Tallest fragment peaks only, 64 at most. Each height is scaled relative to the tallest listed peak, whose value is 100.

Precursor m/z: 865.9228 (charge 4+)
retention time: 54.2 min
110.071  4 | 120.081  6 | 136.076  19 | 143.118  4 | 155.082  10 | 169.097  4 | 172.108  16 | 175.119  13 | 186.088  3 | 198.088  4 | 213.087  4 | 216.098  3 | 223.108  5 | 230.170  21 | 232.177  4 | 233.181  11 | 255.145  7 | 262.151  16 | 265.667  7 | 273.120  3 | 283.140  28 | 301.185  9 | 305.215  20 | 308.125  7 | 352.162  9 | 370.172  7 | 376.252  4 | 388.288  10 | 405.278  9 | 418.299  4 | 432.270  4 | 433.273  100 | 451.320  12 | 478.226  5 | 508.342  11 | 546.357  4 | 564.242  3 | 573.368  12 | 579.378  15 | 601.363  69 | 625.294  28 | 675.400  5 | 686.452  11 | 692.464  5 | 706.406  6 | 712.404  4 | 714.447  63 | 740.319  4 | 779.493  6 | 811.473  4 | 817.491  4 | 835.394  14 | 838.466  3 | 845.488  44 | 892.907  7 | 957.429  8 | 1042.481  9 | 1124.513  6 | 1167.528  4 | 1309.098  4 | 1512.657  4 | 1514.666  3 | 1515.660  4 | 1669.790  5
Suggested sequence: (tmtpro)-QPAIMPGQSYGLEDGSCSYK(tmtpro)DFSESR - secure, 99%
Elemental formula: C137[13C]14H232N34[15N]4O50S2; Calculated monoisotopic mass: 3459.6572 Da; Mass error: +1.4 ppm; Intensity explained: 71%; Bonds covered: 14 of 25; Protein match: Heterogeneous nuclear ribonucleoprotein L (HNRNPL, P14866); Observed mass: 3459.662 Da; Residues the ladder does not order: P2-A3, P6-Q8, S9-Y10, G11-L12, G15-K20, S23-E24
What each peak is: y1 at 175.119, y2 at 262.151, y4 at 478.226, y5 at 625.294, y6 at 740.319, y12 at 1669.790, y12++ at 835.394, y13++ at 892.907, y14++ at 957.429, y16++ at 1042.481, y18++ at 1167.528, b1 at 433.273, b3 at 601.363, b4 at 714.447, b5 at 845.488, a1 at 405.278, a3 at 573.368, a4 at 686.452, a5 at 817.491, int(PG) at 155.082, int(PA) at 169.097, int(GQ) at 186.088, int(QS-H2O) at 198.088, int(QS) at 216.098, int(GQS) at 273.120, int(PGQ) at 283.140, int(SYG) at 308.125, int(PGQS) at 370.172, imm. F at 120.081, imm. Y at 136.076, tag ion at 305.215

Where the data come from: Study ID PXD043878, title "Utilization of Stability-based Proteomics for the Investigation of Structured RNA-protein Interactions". Origin (species): Homo sapiens. Sample conditions: strain: LNCaP; material: nuclear lysate. Digestion: trypsin. Which instrument and fragmentation? Orbitrap Exploris 480 and HCD.